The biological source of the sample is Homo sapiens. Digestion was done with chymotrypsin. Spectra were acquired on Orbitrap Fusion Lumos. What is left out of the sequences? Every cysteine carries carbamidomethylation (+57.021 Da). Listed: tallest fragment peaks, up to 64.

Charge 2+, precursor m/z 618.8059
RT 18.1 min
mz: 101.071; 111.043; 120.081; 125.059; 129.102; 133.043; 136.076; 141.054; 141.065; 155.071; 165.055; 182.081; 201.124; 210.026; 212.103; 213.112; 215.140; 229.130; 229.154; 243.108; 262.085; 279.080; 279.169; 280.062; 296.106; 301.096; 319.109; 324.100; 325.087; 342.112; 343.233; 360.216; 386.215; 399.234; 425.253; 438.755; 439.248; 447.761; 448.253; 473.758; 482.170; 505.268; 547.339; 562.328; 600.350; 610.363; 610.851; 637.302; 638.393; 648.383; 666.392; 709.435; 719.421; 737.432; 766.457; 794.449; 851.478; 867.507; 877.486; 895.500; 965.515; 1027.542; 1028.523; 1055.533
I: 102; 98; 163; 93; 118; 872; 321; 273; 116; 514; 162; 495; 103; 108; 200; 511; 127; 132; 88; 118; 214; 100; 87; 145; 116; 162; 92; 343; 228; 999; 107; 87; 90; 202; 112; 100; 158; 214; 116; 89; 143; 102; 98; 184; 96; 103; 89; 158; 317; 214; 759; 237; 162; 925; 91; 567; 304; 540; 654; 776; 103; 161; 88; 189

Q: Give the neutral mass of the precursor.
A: Mass (neutral) 1235.597 Da, computed as (m/z − 1.00728) × 2.

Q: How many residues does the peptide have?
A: 11 residues.

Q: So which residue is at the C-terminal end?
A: The residue is tyrosine (Y).

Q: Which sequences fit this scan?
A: ELRAPVAGTCY (0.99)

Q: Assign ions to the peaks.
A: 133.043 C(cam) immonium, 136.076 Y immonium, 182.081 y1+, 215.140 a2+, 262.085 int(TC), 301.096 int(GTC-H2O), 319.109 int(GTC), 324.100 y2-H2O+, 342.112 y2+, 360.216 b7-H2O++, 399.234 b3+, 439.248 b9-H2O++, 448.253 b9++, 482.170 y4-H2O+, 648.383 b6-H2O+, 666.392 b6+, 709.435 a7+, 719.421 b7-H2O+, 737.432 b7+, 766.457 a8+, 794.449 b8+, 867.507 a9+, 877.486 b9-H2O+, 895.500 b9+, 1027.542 a10+, 1055.533 b10+

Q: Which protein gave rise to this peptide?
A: Phosphatidylethanolamine-binding protein 1 (PEBP1, P30086), residues 159 to 169.

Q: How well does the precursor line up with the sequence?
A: The deviation from the calculated m/z of 618.8057 is +0.3 ppm.

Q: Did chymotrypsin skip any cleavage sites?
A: 1, namely after L2.